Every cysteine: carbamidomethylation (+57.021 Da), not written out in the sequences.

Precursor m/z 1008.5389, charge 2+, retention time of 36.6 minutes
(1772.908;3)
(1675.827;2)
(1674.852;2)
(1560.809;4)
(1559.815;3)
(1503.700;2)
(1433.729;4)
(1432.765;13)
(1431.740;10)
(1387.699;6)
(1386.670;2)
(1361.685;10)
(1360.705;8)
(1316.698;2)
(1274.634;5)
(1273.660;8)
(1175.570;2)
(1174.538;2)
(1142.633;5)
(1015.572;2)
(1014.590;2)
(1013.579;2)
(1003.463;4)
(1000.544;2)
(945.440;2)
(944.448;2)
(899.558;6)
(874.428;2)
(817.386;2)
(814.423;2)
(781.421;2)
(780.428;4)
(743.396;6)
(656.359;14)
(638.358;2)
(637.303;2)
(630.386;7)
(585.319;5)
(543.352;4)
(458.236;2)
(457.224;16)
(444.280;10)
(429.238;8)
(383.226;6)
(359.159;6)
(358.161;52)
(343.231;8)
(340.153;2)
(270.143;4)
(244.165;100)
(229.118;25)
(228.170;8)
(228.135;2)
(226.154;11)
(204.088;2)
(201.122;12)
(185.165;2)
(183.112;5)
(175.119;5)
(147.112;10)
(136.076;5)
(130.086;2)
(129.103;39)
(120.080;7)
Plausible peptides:
1) VEEVKASMENGVLSVTVPK - confident
PTMs: none | Chemical formula: C87H150N22O30S | Calculated mass: 2015.0609 Da | Precursor neutral mass: 2015.063 Da | Order taken from the database: V1-E2
Peak annotations: {"y1-H2O": 129.103, "y1-NH3": 130.086, "y1": 147.112, "a2": 201.122, "y2-H2O": 226.154, "int(VK)": 228.170, "b2": 229.118, "y2": 244.165, "b3-H2O": 340.153, "y3": 343.231, "b3": 358.161, "y4": 444.280, "b4": 457.224, "y5": 543.352, "b5": 585.319, "y6": 630.386, "b12^2": 637.303, "b6-H2O": 638.358, "b6": 656.359, "b7": 743.396, "y15^2": 780.428, "b8": 874.428, "y9": 899.558, "b9": 1003.463, "y10": 1013.579, "y10+i": 1014.590, "y11": 1142.633, "b11": 1174.538, "y12": 1273.660, "y13": 1360.705, "b13": 1386.670, "y14": 1431.740, "y15": 1559.815, "y15+i": 1560.809, "b17": 1772.908}

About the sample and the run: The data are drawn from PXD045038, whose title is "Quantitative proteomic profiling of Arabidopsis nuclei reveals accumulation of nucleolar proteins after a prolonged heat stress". The sample material stems from Arabidopsis thaliana. Sample details: strain: Col-0; material: seedling nuclei; time: 15-day-old seedlings; medium: MS medium with 1% sucrose; extract: nuclear protein extract. The digestion used trypsin. The instrument in this experiment was Q Exactive Plus.